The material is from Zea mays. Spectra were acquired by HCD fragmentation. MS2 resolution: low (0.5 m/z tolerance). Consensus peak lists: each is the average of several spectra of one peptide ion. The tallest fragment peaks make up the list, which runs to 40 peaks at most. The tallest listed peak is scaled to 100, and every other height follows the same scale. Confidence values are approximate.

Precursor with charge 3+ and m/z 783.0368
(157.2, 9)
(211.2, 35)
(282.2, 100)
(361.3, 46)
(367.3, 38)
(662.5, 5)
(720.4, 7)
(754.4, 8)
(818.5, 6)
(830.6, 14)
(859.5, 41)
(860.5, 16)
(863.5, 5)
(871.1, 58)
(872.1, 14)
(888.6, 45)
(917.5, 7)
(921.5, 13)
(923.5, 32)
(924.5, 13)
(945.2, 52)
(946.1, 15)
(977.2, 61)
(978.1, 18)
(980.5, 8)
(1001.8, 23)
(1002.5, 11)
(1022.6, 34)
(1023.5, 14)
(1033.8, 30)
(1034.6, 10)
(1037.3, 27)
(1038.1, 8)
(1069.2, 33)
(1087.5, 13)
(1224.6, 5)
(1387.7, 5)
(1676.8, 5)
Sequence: LPAILVC[Carbamidomethyl]ENNHYGM[Oxidation]GTAEWR
Est. probability: 0.90
Next best: none close
PTMs: carbamidomethylation on C7 and oxidation on M14; Molecular formula: C102H155N29O31S2; Theoretical neutral mass: 2346.0885 Da; Residues whose order the peaks leave open: L1-P2, L5-V6, C7-Y12, G13-G15, T16-E18, W19-R20
Labelled peaks:
157.2 → y1-H2O
211.2 → b2
282.2 → b3
361.3 → y2
367.3 → a4
662.5 → y5
871.1 → y14²⁺
923.5 → y8
924.5 → y8 M+1
977.2 → y16²⁺
1033.8 → y17²⁺
1069.2 → y18²⁺